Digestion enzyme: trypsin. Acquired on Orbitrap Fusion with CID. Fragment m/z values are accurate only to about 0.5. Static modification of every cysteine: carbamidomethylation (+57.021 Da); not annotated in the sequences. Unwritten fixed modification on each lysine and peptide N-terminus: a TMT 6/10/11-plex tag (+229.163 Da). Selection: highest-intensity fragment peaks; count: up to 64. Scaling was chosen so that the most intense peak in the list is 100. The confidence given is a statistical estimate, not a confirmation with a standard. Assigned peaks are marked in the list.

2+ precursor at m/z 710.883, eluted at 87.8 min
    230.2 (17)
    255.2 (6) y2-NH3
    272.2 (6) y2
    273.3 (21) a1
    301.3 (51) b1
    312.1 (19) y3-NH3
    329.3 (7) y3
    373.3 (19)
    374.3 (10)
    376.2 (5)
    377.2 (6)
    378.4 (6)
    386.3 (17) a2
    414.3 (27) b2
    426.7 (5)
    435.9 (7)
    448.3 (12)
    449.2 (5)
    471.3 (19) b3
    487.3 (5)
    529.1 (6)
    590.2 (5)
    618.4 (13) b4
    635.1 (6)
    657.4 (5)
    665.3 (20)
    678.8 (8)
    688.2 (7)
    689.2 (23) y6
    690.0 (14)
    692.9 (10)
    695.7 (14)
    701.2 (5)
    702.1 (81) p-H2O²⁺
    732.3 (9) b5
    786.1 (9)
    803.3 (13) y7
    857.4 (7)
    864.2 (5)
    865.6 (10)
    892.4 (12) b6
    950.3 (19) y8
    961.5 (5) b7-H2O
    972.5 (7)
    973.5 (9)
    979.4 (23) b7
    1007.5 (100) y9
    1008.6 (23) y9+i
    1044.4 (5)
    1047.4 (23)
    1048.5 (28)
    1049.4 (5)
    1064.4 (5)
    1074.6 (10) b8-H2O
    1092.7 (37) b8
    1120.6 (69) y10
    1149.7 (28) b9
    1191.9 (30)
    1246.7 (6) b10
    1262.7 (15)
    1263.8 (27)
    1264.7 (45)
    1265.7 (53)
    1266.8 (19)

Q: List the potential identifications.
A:
1) AIGFNCSLGPR (99%)

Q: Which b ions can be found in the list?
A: b1, b2, b3, b4, b5, b6, b7, b8, b9 and b10.